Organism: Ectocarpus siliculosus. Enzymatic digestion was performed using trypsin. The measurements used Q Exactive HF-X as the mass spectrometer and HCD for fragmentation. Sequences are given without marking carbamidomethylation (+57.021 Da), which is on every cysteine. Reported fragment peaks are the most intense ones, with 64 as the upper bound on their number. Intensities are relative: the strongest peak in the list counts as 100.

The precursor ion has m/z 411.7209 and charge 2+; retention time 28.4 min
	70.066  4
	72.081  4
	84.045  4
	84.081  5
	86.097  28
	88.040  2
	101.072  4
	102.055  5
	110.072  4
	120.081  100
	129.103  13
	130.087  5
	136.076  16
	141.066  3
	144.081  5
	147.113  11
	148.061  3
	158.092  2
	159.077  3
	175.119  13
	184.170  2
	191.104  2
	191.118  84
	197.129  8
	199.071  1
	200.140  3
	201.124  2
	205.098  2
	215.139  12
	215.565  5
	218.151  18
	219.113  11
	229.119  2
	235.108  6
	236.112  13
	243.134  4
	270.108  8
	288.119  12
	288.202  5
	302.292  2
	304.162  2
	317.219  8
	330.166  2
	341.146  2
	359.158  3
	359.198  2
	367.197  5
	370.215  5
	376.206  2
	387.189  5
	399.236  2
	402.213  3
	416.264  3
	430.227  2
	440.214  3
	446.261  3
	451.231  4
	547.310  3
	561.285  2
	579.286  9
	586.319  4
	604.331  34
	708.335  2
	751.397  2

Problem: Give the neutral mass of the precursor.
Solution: 821.427 Da, found by subtracting 1.00728 from the m/z and multiplying the difference by 2.

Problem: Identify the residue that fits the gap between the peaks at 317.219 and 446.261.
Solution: The residue matching the gap of 129.042 is glutamate (E), residue mass 129.043.

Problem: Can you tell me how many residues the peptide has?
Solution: 8 amino acid residues.

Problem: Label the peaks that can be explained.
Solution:
m/z 147.11: y1 +K
m/z 218.15: y2 +A
m/z 317.22: y3 +V
m/z 446.26: y4 +E
m/z 547.31: y5 +T
m/z 604.33: y6 +G
m/z 751.40: y7 +F
m/z 376.21: y7^2+
m/z 219.11: b2 +AF
m/z 129.10: y1-H2O
m/z 130.09: y1-NH3
m/z 200.14: y2-H2O
m/z 201.12: y2-NH3
m/z 586.32: y6-H2O
m/z 367.20: y7-H2O^2+
m/z 191.12: a2
m/z 141.07: internal GT-H2O
m/z 159.08: internal GT
m/z 205.10: internal FG
m/z 229.12: internal EV
m/z 270.11: internal GTE-H2O
m/z 288.12: internal GTE
m/z 330.17: internal TEV
m/z 387.19: internal GTEV
m/z 72.08: imm(V)
m/z 84.05: imm(E-H2O)
m/z 84.08: imm(K-NH3)
m/z 102.06: imm(E)
m/z 120.08: imm(F)

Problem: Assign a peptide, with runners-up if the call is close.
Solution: {"AFGTEVAK": 0.99}

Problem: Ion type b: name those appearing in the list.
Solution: b2.